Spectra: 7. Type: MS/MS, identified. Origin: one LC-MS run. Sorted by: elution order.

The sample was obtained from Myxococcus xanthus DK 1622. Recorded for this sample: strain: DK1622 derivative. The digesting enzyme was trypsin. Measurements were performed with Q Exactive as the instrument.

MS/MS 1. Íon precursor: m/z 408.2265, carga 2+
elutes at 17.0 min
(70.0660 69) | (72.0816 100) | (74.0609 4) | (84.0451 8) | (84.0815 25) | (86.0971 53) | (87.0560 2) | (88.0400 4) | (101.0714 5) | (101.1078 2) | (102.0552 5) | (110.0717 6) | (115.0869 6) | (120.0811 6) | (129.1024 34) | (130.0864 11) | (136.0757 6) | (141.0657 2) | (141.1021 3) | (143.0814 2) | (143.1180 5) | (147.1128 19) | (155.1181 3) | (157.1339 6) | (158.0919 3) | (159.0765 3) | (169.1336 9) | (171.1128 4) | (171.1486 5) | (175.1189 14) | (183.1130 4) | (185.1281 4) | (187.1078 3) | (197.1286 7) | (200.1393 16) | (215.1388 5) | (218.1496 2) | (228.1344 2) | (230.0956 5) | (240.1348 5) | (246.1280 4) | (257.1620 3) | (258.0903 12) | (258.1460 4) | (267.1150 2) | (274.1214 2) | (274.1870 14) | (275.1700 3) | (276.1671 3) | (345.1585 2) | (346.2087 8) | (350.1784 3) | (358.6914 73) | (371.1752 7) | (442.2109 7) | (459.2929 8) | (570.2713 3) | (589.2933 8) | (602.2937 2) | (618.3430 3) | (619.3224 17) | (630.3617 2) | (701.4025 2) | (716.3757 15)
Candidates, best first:
1. VPC[Carbamidomethyl]IAQK | 99%
Peak annotations: 72.08 -> imm V; 358.69 -> y6++; 70.07 -> imm P; 86.10 -> imm L/I; 129.10 -> y1-H2O; 84.08 -> imm K-NH3; 147.11 -> y1; 619.32 -> y5; 716.38 -> y6; 258.09 -> int(PC[Carbamidomethyl]); 130.09 -> y1-NH3; 169.13 -> a2; 84.05 -> imm Q-NH3; 459.29 -> y4; 346.21 -> y3; 197.13 -> b2; 442.21 -> int(PC[Carbamidomethyl]IA); 371.18 -> int(PC[Carbamidomethyl]I); 157.13 -> int(IA-CO); 101.07 -> imm Q; 230.10 -> int(PC[Carbamidomethyl]-CO); 258.15 -> y2-NH3; 246.13 -> int(C[Carbamidomethyl]I-CO); 185.13 -> int(IA); 275.17 -> y2; 350.18 -> y6-NH3++; 570.27 -> int(PC[Carbamidomethyl]IAQ); 257.16 -> y2-H2O; 345.16 -> int(C[Carbamidomethyl]IA); 602.29 -> y5-NH3; 274.12 -> int(C[Carbamidomethyl]I); 101.11 -> imm K

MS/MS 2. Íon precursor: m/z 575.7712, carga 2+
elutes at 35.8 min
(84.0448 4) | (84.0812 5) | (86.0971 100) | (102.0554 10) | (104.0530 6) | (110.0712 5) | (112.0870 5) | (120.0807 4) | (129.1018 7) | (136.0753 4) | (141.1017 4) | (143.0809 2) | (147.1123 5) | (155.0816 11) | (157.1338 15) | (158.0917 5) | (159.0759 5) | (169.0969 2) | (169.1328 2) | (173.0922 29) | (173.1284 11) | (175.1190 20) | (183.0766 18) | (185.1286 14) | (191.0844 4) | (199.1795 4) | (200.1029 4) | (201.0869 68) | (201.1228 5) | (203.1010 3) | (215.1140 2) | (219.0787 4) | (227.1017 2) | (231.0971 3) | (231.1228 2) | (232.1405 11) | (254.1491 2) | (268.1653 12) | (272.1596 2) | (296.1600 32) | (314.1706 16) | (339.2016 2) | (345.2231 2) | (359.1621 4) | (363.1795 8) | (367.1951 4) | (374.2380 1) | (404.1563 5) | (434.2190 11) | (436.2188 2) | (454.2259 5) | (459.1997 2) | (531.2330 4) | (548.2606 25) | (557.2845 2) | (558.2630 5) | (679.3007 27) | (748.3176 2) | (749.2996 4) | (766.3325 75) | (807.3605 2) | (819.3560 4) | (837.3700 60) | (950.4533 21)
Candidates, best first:
1. EALASMNAMGR | 99%
Peak annotations: 86.10 -> imm L/I; 766.33 -> y7; 201.09 -> b2; 837.37 -> y8; 296.16 -> b3-H2O; 173.09 -> a2; 679.30 -> y6; 548.26 -> y5; 950.45 -> y9; 175.12 -> y1; 183.08 -> b2-H2O; 314.17 -> b3; 157.13 -> int(AL-CO); 185.13 -> int(AL); 434.22 -> y4; 232.14 -> y2; 102.06 -> a1; 363.18 -> y3; 104.05 -> imm M; 112.09 -> imm R-NH3; 159.08 -> int(AS); 158.09 -> y1-NH3; 454.23 -> b5-H2O; 404.16 -> int(ASMN); 367.20 -> b4-H2O; 819.36 -> y8-H2O; 531.23 -> y5-NH3; 191.08 -> int(SM-CO); 84.04 -> imm E-H2O; 749.30 -> y7-NH3; 219.08 -> int(SM); 748.32 -> y7-H2O; 254.15 -> int(LAS-H2O); 272.16 -> int(LAS); 215.11 -> y2-NH3

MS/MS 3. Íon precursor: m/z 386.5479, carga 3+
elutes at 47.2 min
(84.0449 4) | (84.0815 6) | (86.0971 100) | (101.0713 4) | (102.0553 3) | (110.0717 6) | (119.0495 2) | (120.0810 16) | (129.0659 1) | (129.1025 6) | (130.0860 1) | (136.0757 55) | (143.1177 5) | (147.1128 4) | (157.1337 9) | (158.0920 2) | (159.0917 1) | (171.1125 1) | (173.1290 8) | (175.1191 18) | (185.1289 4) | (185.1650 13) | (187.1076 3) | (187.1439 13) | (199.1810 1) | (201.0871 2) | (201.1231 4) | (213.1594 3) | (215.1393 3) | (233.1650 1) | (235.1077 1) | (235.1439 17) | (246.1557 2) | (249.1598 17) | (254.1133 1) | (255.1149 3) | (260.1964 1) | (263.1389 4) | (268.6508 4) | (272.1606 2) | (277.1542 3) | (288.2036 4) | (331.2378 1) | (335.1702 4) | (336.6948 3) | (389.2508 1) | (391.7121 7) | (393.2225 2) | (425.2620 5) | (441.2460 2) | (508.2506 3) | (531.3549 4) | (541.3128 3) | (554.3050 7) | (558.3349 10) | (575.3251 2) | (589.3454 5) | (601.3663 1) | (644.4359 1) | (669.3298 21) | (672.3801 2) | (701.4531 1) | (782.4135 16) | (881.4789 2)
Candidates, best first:
1. LYVLDEHLR | 99%
Peak annotations: 86.10 -> imm L/I; 136.08 -> imm Y; 669.33 -> y5; 175.12 -> y1; 249.16 -> a2; 235.14 -> int(YV-CO); 782.41 -> y6; 185.17 -> int(VL-CO); 554.31 -> y4; 391.71 -> y6++; 110.07 -> imm H; 425.26 -> y3; 288.20 -> y2; 84.04 -> imm E-H2O; 263.14 -> int(YV); 335.17 -> y5++; 268.65 -> y4-H2O++; 213.16 -> int(VL); 102.06 -> imm E; 277.15 -> b2; 881.48 -> y7; 158.09 -> y1-NH3; 441.25 -> y7++

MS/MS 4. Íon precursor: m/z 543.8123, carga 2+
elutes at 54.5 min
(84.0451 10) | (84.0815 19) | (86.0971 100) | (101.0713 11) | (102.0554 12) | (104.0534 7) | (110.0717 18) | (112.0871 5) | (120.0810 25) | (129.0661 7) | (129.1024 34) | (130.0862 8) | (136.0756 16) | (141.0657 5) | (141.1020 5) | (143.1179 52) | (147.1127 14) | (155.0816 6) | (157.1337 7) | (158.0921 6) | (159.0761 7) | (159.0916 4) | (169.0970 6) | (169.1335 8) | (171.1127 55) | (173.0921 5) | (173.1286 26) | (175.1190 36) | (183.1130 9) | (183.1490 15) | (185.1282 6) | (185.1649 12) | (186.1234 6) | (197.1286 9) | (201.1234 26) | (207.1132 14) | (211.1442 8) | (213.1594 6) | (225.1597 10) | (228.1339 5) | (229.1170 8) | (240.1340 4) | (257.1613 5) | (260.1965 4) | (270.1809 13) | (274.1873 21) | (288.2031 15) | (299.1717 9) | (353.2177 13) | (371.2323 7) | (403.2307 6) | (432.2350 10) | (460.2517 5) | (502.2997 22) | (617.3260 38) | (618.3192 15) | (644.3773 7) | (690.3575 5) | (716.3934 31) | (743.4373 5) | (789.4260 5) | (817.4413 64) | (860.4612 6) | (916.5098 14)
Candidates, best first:
1. GLVTVDVEVR | 99%
Peak annotations: 86.10 -> imm L/I; 817.44 -> y7; 171.11 -> b2; 143.12 -> a2; 617.33 -> y5; 175.12 -> y1; 716.39 -> y6; 201.12 -> int(VT); 173.13 -> int(VT-CO); 502.30 -> y4; 274.19 -> y2; 916.51 -> y8; 270.18 -> b3; 353.22 -> b4-H2O; 102.06 -> imm E; 185.16 -> int(LV-CO); 84.05 -> imm E-H2O; 183.11 -> int(VT-H2O); 229.12 -> int(VE); 371.23 -> b4; 403.23 -> y3; 158.09 -> y1-NH3; 213.16 -> int(LV); 257.16 -> y2-NH3; 112.09 -> imm R-NH3

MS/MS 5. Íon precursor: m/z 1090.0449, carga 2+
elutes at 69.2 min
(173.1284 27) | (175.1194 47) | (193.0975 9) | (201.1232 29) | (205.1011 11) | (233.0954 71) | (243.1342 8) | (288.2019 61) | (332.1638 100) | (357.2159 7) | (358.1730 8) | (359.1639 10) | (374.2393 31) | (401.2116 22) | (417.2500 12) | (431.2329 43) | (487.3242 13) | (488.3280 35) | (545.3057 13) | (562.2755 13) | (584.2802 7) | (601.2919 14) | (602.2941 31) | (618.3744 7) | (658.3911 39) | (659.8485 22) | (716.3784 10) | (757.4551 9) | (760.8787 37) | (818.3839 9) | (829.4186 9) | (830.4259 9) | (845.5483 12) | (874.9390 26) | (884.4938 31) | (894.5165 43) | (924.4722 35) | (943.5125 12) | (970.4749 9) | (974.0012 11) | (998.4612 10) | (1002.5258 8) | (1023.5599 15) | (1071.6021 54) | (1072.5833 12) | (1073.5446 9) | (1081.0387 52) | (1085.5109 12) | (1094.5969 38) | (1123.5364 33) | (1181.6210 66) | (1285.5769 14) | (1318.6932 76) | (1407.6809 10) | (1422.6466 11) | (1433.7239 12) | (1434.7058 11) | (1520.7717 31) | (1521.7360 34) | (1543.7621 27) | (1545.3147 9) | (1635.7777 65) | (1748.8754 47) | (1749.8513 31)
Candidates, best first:
1. TMVVLDSDHSAEHVLQELR | 99%
Peak annotations: 332.16 -> b3; 1318.69 -> y11; 233.10 -> b2; 1181.62 -> y10; 1635.78 -> y14; 288.20 -> y2; 1081.04 -> parent-H2O++; 175.12 -> y1; 1748.88 -> y15; 431.23 -> b4; 894.52 -> y7; 658.39 -> y5; 1094.60 -> y9; 760.88 -> y13++; 924.47 -> y16++; 1520.77 -> y13; 874.94 -> y15++; 659.85 -> y11++; 1023.56 -> y8; 1285.58 -> b12; 545.31 -> y4; 1433.72 -> y12; 1085.51 -> b10; 417.25 -> y3; 205.10 -> a2; 1422.65 -> b13; 974.00 -> y17++; 998.46 -> b9; 757.46 -> y6; 970.47 -> a9; 818.38 -> y14++; 243.13 -> int(EL)

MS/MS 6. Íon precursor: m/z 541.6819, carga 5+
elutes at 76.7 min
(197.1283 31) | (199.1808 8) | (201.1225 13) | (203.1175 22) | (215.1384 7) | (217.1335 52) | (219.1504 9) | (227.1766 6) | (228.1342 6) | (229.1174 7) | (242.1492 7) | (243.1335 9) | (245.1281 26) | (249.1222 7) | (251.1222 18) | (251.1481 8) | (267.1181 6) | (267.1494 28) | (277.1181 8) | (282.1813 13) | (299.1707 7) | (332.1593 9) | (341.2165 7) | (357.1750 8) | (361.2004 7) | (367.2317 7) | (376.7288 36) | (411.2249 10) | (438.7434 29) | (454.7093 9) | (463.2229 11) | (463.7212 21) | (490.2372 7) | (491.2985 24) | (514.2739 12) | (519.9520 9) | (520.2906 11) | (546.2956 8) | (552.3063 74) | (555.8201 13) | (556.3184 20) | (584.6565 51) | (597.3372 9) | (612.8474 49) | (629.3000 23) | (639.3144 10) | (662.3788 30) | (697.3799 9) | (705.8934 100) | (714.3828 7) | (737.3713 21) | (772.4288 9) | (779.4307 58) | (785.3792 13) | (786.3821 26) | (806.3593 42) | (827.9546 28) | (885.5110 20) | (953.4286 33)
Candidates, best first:
1. FMLHYNFPPFSVNETKPLRGPGR | 90%
Peak annotations: 705.89 -> y13++; 552.31 -> y15+++; 779.43 -> y14++; 217.13 -> int(FP-CO); 584.66 -> y16+++; 612.85 -> y11++; 806.36 -> b6; 376.73 -> y7++; 953.43 -> b7; 662.38 -> y12++; 827.95 -> y15++; 245.13 -> int(FP); 491.30 -> y9++; 251.12 -> a2; 555.82 -> y10++; 520.29 -> y14+++ isotope; 519.95 -> y14+++; 697.38 -> y13-NH3++; 332.16 -> int(PFS); 251.15 -> int(LH)

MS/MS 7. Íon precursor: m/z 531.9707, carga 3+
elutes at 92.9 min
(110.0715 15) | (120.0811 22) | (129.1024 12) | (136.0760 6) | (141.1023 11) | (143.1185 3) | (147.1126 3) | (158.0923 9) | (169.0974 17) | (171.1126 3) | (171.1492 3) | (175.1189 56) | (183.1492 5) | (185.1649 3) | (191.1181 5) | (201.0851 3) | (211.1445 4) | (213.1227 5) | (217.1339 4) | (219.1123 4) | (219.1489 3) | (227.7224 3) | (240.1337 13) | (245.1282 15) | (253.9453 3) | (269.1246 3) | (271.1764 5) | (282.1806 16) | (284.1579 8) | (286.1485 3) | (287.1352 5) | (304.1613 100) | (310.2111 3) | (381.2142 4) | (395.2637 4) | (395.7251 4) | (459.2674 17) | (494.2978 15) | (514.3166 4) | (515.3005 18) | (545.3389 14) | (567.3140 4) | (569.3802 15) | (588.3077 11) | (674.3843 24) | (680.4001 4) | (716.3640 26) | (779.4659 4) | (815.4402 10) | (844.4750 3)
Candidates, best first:
1. LDGPLALVVGAEGAGVR | 90%
Peak annotations: 175.12 -> y1; 716.36 -> y8; 674.38 -> y15-H2O++; 459.27 -> y5; 282.18 -> int(PLA); 588.31 -> y6; 815.44 -> y9; 158.09 -> y1-NH3; 680.40 -> b7; 567.31 -> b6; 395.26 -> int(PLAL); 779.47 -> b8; 286.15 -> y6-NH3++